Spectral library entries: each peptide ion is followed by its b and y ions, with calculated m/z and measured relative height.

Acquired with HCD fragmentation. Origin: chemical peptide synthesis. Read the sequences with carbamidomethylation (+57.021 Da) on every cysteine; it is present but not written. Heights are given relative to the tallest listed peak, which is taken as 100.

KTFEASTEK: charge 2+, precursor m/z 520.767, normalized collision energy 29
147.113	23	y1
230.150	11	b2
377.203	5	y3
464.235	6	y4
535.272	14	y5
664.315	16	y6
765.378	5	b7
811.383	56	y7
894.420	20	b8
912.431	100	y8

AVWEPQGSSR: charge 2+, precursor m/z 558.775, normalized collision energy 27
171.113	8	b2
175.119	2	y1
316.162	23	y6 2+
357.192	11	b3
406.204	4	y4
473.723	10	y8 2+
486.235	9	b4
523.257	1	y9 2+
534.263	2	y5
631.316	100	y6
760.358	19	y7
946.438	27	y8

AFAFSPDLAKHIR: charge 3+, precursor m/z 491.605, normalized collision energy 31
175.119	7	y1
219.113	66	b2
288.203	4	y2
290.150	10	b3
369.243	8	y6 2+
425.262	14	y3
426.756	6	y7 2+
475.283	100	y8 2+
518.799	74	y9 2+
553.357	10	y4
592.333	43	y10 2+
624.394	15	y5
627.851	80	y11 2+
701.385	3	y12 2+
737.478	11	y6
852.505	8	y7
949.558	32	y8
1036.590	11	y9

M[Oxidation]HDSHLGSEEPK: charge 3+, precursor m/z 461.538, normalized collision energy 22
147.113	7	y1
244.166	70	y2
285.102	10	b2
312.613	53	b5 2+
369.155	35	b6 2+
380.198	22	y7 2+
397.666	10	b7 2+
400.129	14	b3
441.182	6	b8 2+
492.243	43	y9 2+
505.703	23	b9 2+
549.757	26	y10 2+
570.225	100	b10 2+
589.283	15	y5
618.286	26	y11 2+
624.219	35	b5
646.304	79	y6
759.388	26	y7

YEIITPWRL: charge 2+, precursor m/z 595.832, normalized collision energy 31
286.171	2	y4 2+
288.203	4	y2
293.113	100	b2
336.695	4	y5 2+
406.197	29	b3
474.282	2	y3
519.281	2	b4
571.335	48	y4
620.329	3	b5
672.383	74	y5
785.467	62	y6
898.551	60	y7
1027.594	7	y8

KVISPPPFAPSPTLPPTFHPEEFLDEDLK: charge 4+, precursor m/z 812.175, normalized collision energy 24
147.113	2	y1
260.197	7	y2
263.173	1	b5 2+
311.700	10	b6 2+
341.255	5	b3
360.226	8	b7 2+
428.287	7	b4
433.760	7	b8 2+
469.279	21	b9 2+
504.266	3	y4
517.805	4	b10 2+
525.340	4	b5
561.321	5	b11 2+
605.293	12	y15 3+
617.796	3	y10 2+
622.392	2	b6
642.988	1	y16 3+
660.372	4	b13 2+
709.021	61	y18 3+
716.914	5	b14 2+
732.377	3	y6
738.032	3	y19 3+
770.383	43	y20 3+
794.062	11	y21 3+
858.909	6	y14 2+
866.513	18	b8
875.435	1	y23 3+
907.436	100	y15 2+
937.551	74	b9
940.137	5	y25 3+
963.978	8	y16 2+
1006.554	2	b19 2+
1014.502	5	y17 2+
1063.028	39	y18 2+
1106.544	9	y19 2+
1121.635	11	b11
1155.070	20	y20 2+
1190.589	1	y21 2+
1234.584	6	y10
1432.820	1	b14
1813.864	2	y15

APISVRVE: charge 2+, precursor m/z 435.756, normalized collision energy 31
169.097	18	b2
282.181	2	b3
400.237	22	y7 2+
403.230	3	y3
502.298	8	y4
589.330	100	y5
702.414	65	y6
799.467	10	y7

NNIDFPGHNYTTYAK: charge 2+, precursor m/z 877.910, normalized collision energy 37
147.113	17	y1
218.150	20	y2
229.093	100	b2
342.177	22	b3
381.213	11	y3
457.204	18	b4
482.261	9	y4
499.241	6	y8 2+
527.751	2	y9 2+
576.278	12	y10 2+
583.309	9	y5
649.812	3	y11 2+
746.372	11	y6
860.415	19	y7
997.474	9	y8
1009.449	1	b9
1054.495	11	y9
1151.548	36	y10
1298.616	7	y11
1413.643	5	y12

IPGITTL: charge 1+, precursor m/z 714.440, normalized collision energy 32
211.144	17	b2
233.150	8	y2
268.166	97	b3
334.197	9	y3
381.250	28	b4
482.297	20	b5
583.345	13	b6
601.356	100	y6